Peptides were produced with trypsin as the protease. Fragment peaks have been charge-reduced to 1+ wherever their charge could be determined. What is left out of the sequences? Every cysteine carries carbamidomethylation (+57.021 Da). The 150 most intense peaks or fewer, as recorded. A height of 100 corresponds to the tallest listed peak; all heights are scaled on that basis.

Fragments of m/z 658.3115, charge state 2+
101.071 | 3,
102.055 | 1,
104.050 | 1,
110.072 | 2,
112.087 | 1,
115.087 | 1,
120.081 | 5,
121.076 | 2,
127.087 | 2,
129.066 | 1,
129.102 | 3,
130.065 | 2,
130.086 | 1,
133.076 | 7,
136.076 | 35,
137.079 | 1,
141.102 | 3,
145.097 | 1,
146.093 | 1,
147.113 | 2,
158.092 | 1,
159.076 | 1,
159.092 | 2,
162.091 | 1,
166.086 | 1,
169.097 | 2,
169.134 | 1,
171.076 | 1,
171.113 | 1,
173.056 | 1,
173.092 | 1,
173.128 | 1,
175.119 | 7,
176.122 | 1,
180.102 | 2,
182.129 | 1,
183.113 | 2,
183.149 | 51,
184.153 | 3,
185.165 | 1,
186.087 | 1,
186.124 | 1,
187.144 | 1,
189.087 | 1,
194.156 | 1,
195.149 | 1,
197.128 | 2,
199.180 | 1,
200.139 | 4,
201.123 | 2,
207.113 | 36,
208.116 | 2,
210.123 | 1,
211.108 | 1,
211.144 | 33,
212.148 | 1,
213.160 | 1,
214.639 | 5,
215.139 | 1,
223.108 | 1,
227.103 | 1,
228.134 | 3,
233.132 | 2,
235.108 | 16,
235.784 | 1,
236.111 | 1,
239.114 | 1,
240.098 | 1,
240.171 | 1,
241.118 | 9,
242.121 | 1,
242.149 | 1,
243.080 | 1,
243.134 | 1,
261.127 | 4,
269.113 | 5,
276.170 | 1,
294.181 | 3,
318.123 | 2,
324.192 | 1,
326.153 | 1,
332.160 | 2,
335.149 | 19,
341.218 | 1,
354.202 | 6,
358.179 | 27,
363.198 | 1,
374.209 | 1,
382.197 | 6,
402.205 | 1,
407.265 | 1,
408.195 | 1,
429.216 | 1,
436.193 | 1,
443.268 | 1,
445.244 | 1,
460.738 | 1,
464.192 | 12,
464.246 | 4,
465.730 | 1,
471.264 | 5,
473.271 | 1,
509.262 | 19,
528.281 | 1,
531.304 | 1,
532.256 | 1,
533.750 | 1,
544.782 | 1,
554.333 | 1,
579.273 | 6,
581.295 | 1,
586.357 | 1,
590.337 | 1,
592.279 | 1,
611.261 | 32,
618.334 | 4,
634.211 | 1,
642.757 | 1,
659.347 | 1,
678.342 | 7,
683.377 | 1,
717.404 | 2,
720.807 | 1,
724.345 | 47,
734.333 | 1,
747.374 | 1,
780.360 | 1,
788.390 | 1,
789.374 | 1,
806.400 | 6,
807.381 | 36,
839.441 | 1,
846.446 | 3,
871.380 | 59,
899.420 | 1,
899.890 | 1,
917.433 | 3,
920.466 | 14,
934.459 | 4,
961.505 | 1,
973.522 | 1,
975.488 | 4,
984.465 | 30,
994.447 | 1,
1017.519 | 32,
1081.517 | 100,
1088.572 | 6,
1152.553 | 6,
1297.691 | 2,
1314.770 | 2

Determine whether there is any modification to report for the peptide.
Yes. On the peptide: oxidation on M5.

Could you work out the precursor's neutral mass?
From (m/z − 1.00728) × 2 we get 1314.608 Da.

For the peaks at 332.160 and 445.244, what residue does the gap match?
Subtraction gives 113.084, which matches the residue mass of leucine or isoleucine (L/I) (113.084).

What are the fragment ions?
175.12 y1 +R, 335.15 y2 +C, 464.19 y3 +E, 611.26 y4 +F, 724.35 y5 +L, 871.38 y6 +M(ox), 436.19 y6^2+, 984.47 y7 +L, 1081.52 y8 +P, 1152.55 y9 +A, 235.11 b2 +YA, 332.16 b3 +P, 445.24 b4 +L, 592.28 b5 +M(ox), 158.09 y1-17, 318.12 y2-17, 807.38 y6-64, 920.47 y7-64, 1017.52 y8-64, 532.26 y8-18^2+, 528.28 b5-64, 207.11 a2, 141.10 internal AP-28, 169.10 internal AP, 183.15 internal PL-28, 211.14 internal PL, 233.13 internal LM(ox)-28, 261.13 internal LM(ox), 358.18 internal PLM(ox), 374.21 internal LM(ox)L, 408.20 internal M(ox)LF, 429.22 internal APLM(ox), 471.26 internal PLM(ox)L, 618.33 internal PLM(ox)LF, 747.37 internal PLM(ox)LFE, 102.06 Imm-E, 112.09 Imm-R-17, 120.08 Imm-F, 136.08 Imm-Y, 137.08 Imm-Y 13C, 176.12 y1 13C, 184.15 internal PL-28 13C, 208.12 a2 13C, 212.15 internal PL 13C, 236.11 b2 13C

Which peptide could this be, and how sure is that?
YAPLM(ox)LFECR
Match probability: 0.99
Other candidates: none

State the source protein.
UPF0587 protein C1orf123 homolog (LOC104234902, A0A1U7X414, Nicotiana sylvestris), residues 100 to 109; the same sequence is also encoded elsewhere (other genes: 2).

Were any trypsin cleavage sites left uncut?
None present.